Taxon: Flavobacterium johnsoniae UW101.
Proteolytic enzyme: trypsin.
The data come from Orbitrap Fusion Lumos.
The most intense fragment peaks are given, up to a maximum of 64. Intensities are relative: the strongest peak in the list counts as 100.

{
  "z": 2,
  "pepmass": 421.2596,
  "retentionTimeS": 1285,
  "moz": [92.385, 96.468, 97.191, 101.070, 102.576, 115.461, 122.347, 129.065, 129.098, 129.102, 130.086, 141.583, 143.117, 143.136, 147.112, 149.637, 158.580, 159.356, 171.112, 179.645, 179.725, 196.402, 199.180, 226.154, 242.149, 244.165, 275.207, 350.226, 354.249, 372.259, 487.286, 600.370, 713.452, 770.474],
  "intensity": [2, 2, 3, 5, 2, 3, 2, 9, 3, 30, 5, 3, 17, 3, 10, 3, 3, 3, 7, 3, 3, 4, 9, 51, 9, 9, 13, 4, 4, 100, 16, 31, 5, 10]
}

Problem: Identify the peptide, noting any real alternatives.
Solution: AGIIDPKK
Confidence in the match: 99%
Runners-up: none

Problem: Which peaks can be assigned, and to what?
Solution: 101.070 -> a2+ | 129.065 -> b2+ | 129.102 -> y1-H2O+ | 130.086 -> y1-NH3+ | 143.117 -> internal GI-CO | 147.112 -> y1+ | 171.112 -> internal GI | 226.154 -> internal PK | 242.149 -> b3+ | 275.207 -> y2+ | 354.249 -> y3-H2O+ | 372.259 -> y3+ | 487.286 -> y4+ | 600.370 -> y5+ | 713.452 -> y6+ | 770.474 -> y7+

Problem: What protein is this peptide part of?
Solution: Chaperonin GroEL (groEL, A5FIV1), residues 491 to 498.

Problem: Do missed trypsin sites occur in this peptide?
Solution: Yes, 1: after K7.

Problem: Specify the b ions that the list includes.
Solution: b2 and b3.